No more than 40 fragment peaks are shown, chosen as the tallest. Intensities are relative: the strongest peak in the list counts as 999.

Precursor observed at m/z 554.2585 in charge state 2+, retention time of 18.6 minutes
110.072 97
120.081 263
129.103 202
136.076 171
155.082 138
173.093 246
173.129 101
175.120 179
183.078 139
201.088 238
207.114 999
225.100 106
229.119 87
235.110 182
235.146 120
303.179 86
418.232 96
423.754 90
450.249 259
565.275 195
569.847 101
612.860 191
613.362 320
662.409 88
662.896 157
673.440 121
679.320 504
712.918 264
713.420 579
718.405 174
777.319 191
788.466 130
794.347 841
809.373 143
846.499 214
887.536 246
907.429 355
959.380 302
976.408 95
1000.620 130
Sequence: EALDNDFQR (confidence 99%)
Molecular formula: C46H70N14O18
Monoisotopic mass: 1106.4993 Da
Mass error: +2.9 ppm
Explained intensity: 38%
Bonds covered: 7 of 8
Source protein: (Fe-S)-binding protein (C3Y92_09480, A0A4P6HN49)
Position in protein: 16-24
Interpreted peaks: y6 = 794.347, y5 = 679.320, y7 = 907.429, immonium F = 120.081, y3 = 450.249, a2 = 173.093, b2 = 201.088, y4 = 565.275, y6-NH3 = 777.319, y1 = 175.120, b2-H2O = 183.078, y2 = 303.179
Probably co-isolated: SFTVSHIVDKERIK, 3+, precursor 553.65. Ions: b2 = 235.110, y5 = 673.440, y6 = 788.466, y7 = 887.536, y8 = 1000.620

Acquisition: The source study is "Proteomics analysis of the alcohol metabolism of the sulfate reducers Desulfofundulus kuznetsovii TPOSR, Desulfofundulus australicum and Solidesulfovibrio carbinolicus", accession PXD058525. Sample conditions: material: cells; genotype: wild type; treatment: electron donor: methanol; dose: 20 mM; medium: sulfate basal medium with cobalt and vitamin B12; time: mid-exponential phase. The proteins had been digested by trypsin. Acquisition: HCD on Orbitrap Exploris 480.